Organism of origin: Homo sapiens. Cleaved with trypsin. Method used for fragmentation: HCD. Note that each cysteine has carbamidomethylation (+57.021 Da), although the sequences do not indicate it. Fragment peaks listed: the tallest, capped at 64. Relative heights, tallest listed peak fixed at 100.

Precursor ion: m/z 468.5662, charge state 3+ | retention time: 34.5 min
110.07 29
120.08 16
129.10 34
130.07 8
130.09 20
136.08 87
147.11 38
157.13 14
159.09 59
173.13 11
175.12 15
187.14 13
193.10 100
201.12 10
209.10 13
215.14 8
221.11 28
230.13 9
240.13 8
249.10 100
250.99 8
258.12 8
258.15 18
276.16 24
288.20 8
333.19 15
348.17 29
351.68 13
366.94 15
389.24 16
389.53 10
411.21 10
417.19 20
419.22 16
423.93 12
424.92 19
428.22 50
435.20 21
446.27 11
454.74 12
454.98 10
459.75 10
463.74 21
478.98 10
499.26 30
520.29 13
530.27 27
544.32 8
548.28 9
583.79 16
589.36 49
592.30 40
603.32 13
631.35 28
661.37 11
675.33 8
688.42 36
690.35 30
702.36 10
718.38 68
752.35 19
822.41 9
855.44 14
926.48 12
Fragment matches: y1 +R (175.12) | y3 +SA (333.19) | y4 +L (446.27) | y6 +GQ (631.35) | y7 +S (718.38) | y8 +H (855.44) | y8 2+ (428.22) | y9 +A (926.48) | y9 2+ (463.74) | y10 2+ +A (499.26) | y11 2+ +W (592.30) | y8-H2O 2+ (419.22) | y9-H2O 2+ (454.74) | y11-NH3 2+ (583.79) | a2 (193.10) | int(LS-CO) (173.13) | int(LS) (201.12) | int(AH) (209.10) | int(WA-CO) (230.13) | int(WA) (258.12) | imm. H (110.07) | imm. Y (136.08) | imm. W (159.09)
Best match: GYWAAHSGQLSAR
Conf.: secure
PTMs: none
Bonds covered: 9 of 12
Organism: Homo sapiens